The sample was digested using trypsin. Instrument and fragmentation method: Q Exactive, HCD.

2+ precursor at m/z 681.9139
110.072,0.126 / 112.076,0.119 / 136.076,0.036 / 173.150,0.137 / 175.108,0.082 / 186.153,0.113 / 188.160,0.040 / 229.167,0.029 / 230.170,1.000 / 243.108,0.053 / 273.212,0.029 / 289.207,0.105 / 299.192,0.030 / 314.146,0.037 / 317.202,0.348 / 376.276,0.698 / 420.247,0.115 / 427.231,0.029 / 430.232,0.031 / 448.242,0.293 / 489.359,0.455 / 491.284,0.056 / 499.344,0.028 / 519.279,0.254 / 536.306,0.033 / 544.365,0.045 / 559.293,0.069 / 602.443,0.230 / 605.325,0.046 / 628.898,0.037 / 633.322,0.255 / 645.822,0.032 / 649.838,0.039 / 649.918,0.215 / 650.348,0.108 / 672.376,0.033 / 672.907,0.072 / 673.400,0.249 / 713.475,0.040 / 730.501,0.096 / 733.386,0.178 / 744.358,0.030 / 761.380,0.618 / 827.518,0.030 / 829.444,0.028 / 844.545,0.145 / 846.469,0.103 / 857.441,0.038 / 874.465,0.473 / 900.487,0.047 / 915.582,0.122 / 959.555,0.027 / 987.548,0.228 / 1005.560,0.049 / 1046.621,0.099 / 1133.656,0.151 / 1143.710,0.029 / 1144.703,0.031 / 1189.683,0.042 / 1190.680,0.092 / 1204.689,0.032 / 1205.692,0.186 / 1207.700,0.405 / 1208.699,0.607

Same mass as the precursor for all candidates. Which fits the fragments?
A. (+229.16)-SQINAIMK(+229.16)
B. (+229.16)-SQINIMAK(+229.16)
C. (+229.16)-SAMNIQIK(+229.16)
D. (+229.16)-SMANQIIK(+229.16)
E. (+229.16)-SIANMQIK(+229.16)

D.

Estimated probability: 99%
Labelled peaks: 230.170 [tag ion], 243.108 [internal-NQ], 289.207 [a_1], 314.146 [internal-ANQ], 317.202 [b_1], 376.276 [y_1], 420.247 [a_2], 427.231 [internal-ANQI], 430.232 [b_2-H2O], 448.242 [b_2], 489.359 [y_2], 491.284 [a_3], 519.279 [b_3], 602.443 [y_3], 605.325 [a_4], 633.322 [b_4], 672.907 [precursor-H2O++], 673.400 [precursor-NH3++], 713.475 [y_4-NH3], 730.501 [y_4], 733.386 [a_5], 744.358 [b_5-NH3], 761.380 [b_5], 827.518 [y_5-NH3], 844.545 [y_5], 846.469 [a_6], 857.441 [b_6-NH3], 874.465 [b_6], 915.582 [y_6], 959.555 [a_7], 987.548 [b_7], 1046.621 [y_7]